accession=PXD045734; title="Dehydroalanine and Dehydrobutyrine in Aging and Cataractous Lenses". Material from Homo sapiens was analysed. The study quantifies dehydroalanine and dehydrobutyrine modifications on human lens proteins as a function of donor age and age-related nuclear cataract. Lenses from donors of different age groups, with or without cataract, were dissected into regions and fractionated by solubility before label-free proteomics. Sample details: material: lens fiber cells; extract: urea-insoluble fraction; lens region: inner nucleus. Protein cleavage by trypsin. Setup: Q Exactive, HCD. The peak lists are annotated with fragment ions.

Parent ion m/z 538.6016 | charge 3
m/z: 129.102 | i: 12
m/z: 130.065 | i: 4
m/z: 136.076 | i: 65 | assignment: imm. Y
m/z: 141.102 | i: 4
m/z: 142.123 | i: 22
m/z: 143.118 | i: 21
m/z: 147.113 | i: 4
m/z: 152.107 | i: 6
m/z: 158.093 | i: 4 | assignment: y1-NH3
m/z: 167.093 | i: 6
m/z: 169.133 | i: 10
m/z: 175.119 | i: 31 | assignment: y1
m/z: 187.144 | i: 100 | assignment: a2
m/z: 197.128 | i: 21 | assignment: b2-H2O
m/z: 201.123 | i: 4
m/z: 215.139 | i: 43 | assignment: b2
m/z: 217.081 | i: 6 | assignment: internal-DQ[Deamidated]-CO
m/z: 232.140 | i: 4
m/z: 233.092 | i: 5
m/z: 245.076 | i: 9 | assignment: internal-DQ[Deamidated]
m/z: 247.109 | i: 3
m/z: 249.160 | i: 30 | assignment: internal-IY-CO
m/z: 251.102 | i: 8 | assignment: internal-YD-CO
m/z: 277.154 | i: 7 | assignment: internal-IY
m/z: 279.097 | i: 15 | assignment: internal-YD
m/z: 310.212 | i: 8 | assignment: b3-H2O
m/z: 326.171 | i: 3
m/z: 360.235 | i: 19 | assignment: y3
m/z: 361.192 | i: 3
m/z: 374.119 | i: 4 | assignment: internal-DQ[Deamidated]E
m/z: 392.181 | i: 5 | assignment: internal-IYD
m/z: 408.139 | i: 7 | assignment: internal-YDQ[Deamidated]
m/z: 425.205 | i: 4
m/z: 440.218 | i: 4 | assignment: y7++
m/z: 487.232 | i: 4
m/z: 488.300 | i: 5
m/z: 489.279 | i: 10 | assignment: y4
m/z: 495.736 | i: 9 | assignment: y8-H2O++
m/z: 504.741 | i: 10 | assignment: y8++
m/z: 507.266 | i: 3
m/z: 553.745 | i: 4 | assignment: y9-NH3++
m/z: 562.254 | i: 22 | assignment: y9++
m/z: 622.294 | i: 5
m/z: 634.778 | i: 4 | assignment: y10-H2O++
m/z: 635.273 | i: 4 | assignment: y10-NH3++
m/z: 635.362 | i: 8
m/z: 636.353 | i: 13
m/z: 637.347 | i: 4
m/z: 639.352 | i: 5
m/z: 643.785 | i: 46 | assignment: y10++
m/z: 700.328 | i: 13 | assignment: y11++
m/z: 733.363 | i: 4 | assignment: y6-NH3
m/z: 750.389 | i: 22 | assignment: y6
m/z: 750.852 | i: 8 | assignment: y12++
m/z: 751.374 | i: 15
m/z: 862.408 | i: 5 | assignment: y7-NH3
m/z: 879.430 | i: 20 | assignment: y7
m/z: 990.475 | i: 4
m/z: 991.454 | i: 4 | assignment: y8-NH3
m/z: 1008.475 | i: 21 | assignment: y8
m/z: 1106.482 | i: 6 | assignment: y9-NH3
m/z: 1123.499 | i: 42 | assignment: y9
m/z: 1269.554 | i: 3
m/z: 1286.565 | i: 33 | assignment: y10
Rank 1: ITIYDQ[Deamidated]ENFQ[Deamidated]GKR
Confidence in the match: 85%
Other contenders: ITIYDQ[Deamidated]EN[Deamidated]FQGKR (15%)
Intensity explained: 79%
Protein's organism: Homo sapiens